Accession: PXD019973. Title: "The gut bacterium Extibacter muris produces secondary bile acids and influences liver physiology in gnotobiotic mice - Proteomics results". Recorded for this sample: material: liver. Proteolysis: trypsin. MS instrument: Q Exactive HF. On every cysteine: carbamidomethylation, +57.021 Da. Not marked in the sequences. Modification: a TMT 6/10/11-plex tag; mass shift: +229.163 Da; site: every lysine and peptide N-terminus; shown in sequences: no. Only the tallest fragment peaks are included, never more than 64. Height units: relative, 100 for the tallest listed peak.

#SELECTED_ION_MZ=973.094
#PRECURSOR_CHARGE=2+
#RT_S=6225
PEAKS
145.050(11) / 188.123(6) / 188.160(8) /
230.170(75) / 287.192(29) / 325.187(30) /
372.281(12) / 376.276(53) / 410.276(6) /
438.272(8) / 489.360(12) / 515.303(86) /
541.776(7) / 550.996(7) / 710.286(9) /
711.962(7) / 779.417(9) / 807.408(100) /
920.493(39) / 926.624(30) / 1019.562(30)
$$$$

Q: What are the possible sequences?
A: GIDYEIVPINLIK
P(correct): 99%

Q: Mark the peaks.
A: 807.408 = b5 | 515.303 = b3 | 230.170 = tag ion | 376.276 = y1 | 920.493 = b6 | 926.624 = y6 | 1019.562 = b7 | 325.187 = int. PIN | 287.192 = b1 | 372.281 = a2 | 489.360 = y2 | 779.417 = a5 | 438.272 = int. PINL

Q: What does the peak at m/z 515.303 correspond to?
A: m/z 515.303 represents b3, namely the first 3 residues (GID), charge 1+.